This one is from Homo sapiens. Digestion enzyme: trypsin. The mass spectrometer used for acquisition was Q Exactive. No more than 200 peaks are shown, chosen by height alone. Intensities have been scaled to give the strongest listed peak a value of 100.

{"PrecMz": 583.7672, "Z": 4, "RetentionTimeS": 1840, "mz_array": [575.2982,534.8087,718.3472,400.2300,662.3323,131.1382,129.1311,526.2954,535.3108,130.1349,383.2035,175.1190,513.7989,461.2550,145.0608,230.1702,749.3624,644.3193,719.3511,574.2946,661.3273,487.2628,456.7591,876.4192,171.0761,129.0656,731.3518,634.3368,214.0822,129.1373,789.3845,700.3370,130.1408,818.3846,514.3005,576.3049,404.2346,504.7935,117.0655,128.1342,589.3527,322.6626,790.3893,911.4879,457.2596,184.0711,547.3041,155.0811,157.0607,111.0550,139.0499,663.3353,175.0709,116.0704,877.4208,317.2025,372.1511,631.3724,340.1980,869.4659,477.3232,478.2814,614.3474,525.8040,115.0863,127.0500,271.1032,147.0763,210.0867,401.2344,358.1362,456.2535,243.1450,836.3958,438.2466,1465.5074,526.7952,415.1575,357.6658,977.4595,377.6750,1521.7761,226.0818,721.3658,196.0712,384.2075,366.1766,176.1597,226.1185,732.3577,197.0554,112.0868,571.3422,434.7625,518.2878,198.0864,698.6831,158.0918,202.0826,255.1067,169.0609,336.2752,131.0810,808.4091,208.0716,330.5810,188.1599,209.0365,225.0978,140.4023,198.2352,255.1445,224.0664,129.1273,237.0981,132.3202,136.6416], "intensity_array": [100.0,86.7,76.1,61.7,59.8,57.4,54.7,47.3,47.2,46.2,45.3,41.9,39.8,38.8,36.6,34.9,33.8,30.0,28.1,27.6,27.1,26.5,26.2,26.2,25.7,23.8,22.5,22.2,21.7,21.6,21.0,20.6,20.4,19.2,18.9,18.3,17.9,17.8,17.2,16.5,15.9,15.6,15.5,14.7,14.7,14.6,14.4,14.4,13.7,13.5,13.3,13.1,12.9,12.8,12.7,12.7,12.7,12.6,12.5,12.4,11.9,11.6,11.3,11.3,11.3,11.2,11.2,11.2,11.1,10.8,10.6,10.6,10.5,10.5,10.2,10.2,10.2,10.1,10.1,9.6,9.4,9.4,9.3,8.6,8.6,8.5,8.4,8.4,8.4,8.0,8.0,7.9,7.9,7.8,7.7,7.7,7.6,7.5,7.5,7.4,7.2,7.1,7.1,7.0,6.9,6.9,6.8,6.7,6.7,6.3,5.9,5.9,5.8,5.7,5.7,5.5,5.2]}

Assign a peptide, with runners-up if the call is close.
(tmt)-SSGNSSSSGSGSGSTSAGSSSPGAR
Posterior probability: 0.99

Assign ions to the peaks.
175.1190 → y1
400.2300 → y4
487.2628 → y5
574.2946 → y6
661.3273 → y7
718.3472 → y8
789.3845 → y9
876.4192 → y10
977.4595 → y11
317.2025 → b1
404.2346 → b2
461.2550 → b3
575.2982 → b4
662.3323 → b5
749.3624 → b6
836.3958 → b7
158.0918 → y1-17
383.2035 → y4-17
700.3370 → y8-18
644.3193 → b5-18
731.3518 → b6-18
818.3846 → b7-18
547.3041 → a4
634.3368 → a5
721.3658 → a6
117.0655 → internal SG-28
127.0500 → internal SG-18
129.0656 → internal AG
145.0608 → internal SG
147.0763 → internal SS-28
155.0811 → internal PG
157.0607 → internal SS-18
175.0709 → internal SS
184.0711 → internal NS-18
202.0826 → internal NS
226.1185 → internal PGA
112.0868 → Imm-R-17
230.1702 → whole tag
128.1342 → reporter ion
129.1273 → reporter ion
129.1311 → reporter ion
129.1373 → reporter ion
130.1349 → reporter ion
130.1408 → reporter ion
131.1382 → reporter ion
384.2075 → y4-17 isotope
401.2344 → y4 isotope
576.3049 → b4 isotope
663.3353 → b5 isotope
719.3511 → y8 isotope
732.3577 → b6-18 isotope
790.3893 → y9 isotope
877.4208 → y10 isotope

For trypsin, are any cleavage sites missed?
Zero missed sites.